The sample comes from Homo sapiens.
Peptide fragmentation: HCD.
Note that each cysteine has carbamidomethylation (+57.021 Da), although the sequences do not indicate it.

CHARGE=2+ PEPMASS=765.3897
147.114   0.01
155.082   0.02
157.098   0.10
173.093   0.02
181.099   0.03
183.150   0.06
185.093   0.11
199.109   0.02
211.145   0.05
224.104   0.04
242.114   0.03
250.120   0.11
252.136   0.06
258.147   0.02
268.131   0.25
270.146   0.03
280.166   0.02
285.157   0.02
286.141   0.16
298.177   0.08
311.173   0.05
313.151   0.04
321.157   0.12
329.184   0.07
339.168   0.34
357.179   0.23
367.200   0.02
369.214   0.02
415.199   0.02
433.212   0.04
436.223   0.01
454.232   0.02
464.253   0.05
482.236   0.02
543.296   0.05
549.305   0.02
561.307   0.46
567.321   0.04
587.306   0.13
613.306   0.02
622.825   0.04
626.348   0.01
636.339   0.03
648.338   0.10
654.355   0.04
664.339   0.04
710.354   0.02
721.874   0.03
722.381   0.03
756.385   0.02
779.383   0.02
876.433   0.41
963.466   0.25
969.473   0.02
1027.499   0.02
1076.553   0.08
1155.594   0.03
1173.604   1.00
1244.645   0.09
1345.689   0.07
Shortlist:
- SPTAPLSPMSPPGYK (confidence 99%)
Monoisotopic mass: 1528.7596 Da | Mass error: +3.5 ppm | Intensity explained: 90% | Bond coverage: 13 of 14 | Protein: Gap junction alpha-1 protein (GJA1, P17302) | Position in protein: 273-287 | Organism: Homo sapiens | Neutral mass: 1528.765 Da | Order taken from the database: G13-Y14
Fragment ions:
147.114	y1 +K
367.200	y3 +GY
464.253	y4 +P
561.307	y5 +P
648.338	y6 +S
779.383	y7 +M
876.433	y8 +P
963.466	y9 +S
482.236	y9^2
1076.553	y10 +L
1173.604	y11 +P
587.306	y11^2
1244.645	y12 +A
622.825	y12^2
1345.689	y13 +T
721.874	y14^2 +P
185.093	b2 +SP
286.141	b3 +T
357.179	b4 +A
454.232	b5 +P
567.321	b6 +L
654.355	b7 +S
969.473	b10 +PMS
1155.594	y11-18
664.339	y13-18^2
268.131	b3-18
339.168	b4-18
436.223	b5-18
549.305	b6-18
636.339	b7-18
157.098	a2
258.147	a3
329.184	a4
756.385	precursor-18^2
155.082	PG internal
173.093	TA internal
181.099	PT-18 internal
183.150	PL-28 internal
199.109	PT internal
211.145	PL internal
252.136	PPG internal
270.146	PTA internal
280.166	PLS-18 internal
298.177	PLS internal
369.214	APLS internal
415.199	PPGY internal
613.306	PLSPMS internal
722.381	y14^2 isotope